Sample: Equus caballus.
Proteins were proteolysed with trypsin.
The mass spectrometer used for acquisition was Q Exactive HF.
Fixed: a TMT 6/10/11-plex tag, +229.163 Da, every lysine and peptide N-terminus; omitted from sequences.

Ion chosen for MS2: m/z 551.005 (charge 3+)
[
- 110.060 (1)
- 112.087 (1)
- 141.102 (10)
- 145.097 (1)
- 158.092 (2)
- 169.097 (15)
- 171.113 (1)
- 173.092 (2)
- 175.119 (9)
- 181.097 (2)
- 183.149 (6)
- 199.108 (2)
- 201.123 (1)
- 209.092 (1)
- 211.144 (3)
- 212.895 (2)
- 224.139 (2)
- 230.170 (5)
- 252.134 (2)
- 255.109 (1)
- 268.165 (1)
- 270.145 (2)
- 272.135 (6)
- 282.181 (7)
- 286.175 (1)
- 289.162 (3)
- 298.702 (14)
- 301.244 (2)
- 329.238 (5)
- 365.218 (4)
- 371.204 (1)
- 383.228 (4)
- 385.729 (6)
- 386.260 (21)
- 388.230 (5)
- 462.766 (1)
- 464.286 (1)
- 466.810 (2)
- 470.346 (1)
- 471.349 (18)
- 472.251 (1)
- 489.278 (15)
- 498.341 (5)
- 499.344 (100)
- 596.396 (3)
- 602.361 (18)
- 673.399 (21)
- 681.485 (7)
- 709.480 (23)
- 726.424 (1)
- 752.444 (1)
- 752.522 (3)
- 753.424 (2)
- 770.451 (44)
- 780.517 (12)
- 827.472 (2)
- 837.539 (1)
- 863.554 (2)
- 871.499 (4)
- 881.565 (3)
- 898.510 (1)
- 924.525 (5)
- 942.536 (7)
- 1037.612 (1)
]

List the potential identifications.
VGIPIATPALTVNR, almost certain, 99%

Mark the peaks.
112.087 Imm-R-NH3
141.102 internal PA-CO
145.097 internal AT-CO
158.092 y1-NH3
169.097 internal PA
171.113 internal GI
173.092 internal AT
175.119 y1
181.097 internal TP-H2O
183.149 internal IP-CO
199.108 internal TP
201.123 internal TV
211.144 internal IP
230.170 intact tag
252.134 internal ATP-H2O
268.165 internal GIP
270.145 internal ATP
272.135 y2-NH3
282.181 internal PIA
286.175 internal IAT
289.162 y2
301.244 a1
329.238 b1
371.204 y3-NH3
383.228 internal PIAT
385.729 y7 2+
386.260 b2
388.230 y3
462.766 y9-H2O 2+
471.349 a3
472.251 y4-NH3
489.278 y4
499.344 b3
596.396 b4
602.361 y5
673.399 y6
681.485 a5
709.480 b5
752.444 y7-H2O
752.522 a6
753.424 y7-NH3
770.451 y7
780.517 b6
863.554 b7-H2O
871.499 y8
881.565 b7
924.525 y9-H2O
942.536 y9
1037.612 y10-H2O

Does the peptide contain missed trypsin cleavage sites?
Zero missed sites.